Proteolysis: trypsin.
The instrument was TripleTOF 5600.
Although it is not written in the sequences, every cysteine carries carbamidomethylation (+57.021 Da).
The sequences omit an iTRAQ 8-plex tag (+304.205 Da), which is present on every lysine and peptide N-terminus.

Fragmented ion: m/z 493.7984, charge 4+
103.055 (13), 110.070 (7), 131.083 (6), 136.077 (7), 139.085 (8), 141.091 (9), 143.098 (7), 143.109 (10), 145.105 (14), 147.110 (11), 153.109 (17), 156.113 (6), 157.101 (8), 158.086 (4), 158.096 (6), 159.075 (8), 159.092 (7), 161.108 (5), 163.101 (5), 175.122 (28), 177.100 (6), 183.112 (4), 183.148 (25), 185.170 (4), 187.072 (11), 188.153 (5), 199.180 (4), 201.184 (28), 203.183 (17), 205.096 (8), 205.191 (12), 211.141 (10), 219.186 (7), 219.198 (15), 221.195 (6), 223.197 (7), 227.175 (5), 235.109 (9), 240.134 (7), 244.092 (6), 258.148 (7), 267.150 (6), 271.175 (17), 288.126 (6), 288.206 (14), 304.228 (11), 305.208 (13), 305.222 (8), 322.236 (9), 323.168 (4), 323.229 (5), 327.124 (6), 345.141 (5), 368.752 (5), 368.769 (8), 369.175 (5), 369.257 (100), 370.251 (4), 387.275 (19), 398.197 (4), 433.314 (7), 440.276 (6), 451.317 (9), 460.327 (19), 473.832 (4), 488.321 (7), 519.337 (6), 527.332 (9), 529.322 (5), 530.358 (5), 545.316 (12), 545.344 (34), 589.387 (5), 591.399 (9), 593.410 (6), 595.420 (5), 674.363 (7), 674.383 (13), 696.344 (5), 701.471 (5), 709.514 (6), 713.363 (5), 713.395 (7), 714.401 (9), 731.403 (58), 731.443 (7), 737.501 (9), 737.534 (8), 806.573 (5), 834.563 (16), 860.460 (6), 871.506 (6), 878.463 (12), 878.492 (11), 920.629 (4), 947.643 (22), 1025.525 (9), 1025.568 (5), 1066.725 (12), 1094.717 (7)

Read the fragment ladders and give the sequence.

The precursor at m/z 493.7984, charge 4+, has a neutral mass of 1971.164 Da.

y-ion ladder, read starting at the C-terminus, from H2O plus a proton (19.018):
y1 175.122: +156.104 = R
y2 288.206: +113.084 = L/I
y3 387.275: +99.069 = V
y4 488.321: +101.046 = T
y5 545.344: +57.023 = G
y6 674.383: +129.039 = E
y7 731.403: +57.020 = G
y8 878.463: +147.060 = F
y9 1025.525: +147.062 = F
Remaining mass between the last y ion and MH+: 946.65 = an unresolved gap

b series, read from the N-terminus, beginning at a proton (1.007):
b1 737.501: +736.494 = K(+304.21) with the terminal +304.21
b2 834.563: +97.062 = P
b3 947.643: +113.080 = L/I
b4 1094.717: +147.074 = F

The peptide matched here is KPLFFGEGTVLR; its mass is calculated as 1971.177 Da. Caveat: nothing in these steps tells L from I.

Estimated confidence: 99%
Matched peaks:
b1^2	369.257
y7	731.403
y5	545.344
y1	175.122
b3	947.643
y3	387.275
y2-17	271.175
b2	834.563
y2	288.206
y6	674.383
a4	1066.725
y8	878.463
b1	737.501
y5-18	527.332
y9	1025.525
y4	488.321
y7-18	713.395
b4	1094.717
internal GEG	244.092
a1	709.514
y8-18	860.460
a2	806.573
internal GEGT	345.141
y3-17	370.251